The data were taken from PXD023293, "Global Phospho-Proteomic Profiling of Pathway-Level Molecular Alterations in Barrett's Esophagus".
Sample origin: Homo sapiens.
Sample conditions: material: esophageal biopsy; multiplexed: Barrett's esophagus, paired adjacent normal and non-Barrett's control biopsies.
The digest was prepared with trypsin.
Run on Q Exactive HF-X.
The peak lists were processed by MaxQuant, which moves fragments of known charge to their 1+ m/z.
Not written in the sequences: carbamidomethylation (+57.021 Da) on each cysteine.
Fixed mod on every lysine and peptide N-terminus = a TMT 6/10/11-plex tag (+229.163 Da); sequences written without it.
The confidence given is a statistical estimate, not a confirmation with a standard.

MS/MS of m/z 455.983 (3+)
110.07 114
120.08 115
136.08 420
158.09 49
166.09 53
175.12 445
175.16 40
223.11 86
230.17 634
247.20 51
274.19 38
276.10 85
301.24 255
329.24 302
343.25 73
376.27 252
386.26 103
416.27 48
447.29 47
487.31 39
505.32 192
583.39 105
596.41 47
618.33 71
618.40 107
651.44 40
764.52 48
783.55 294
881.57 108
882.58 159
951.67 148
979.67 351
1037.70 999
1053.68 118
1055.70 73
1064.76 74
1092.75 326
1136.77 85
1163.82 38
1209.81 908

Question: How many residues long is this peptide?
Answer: 8 residues long.

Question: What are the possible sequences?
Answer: VPKPVLVR (prob. 95%)

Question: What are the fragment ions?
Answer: {"158.09": "y1-NH3", "175.12": "y1", "230.17": "whole tag", "274.19": "y2", "301.24": "a1", "329.24": "b1", "583.39": "y5", "596.41": "b7++", "651.44": "PKPV internal", "764.52": "PKPVL internal", "783.55": "b3", "951.67": "a5", "979.67": "b5", "1037.70": "y7", "1064.76": "a6", "1092.75": "b6"}

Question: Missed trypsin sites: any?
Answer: None were missed.

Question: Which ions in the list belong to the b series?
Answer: b1, b3, b5, b6 and b7.

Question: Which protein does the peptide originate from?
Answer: Endosome/lysosome-associated apoptosis and autophagy regulator 1 (ELAPOR1, Q6UXG2), residues 255 to 262.